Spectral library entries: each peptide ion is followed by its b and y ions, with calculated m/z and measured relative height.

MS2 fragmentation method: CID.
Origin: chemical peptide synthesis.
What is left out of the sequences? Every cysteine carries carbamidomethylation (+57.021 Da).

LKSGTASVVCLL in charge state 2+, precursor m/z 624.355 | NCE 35
242.186 <130> b2
245.186 <170> y2
329.218 <30> b3
372.716 <150> b8(2+)
386.240 <10> b4
405.217 <480> y3
422.250 <10> b9(2+)
487.287 <100> b5
502.266 <160> b10(2+)
504.285 <290> y4
558.325 <700> b6
567.813 <130> y11(2+)
603.353 <110> y5
645.357 <160> b7
690.385 <130> y6
744.425 <560> b8
761.423 <90> y7
843.493 <1000> b9
862.470 <30> y8
919.492 <90> y9
1003.524 <610> b10
1006.524 <420> y10
1116.608 <100> b11
1134.619 <20> y11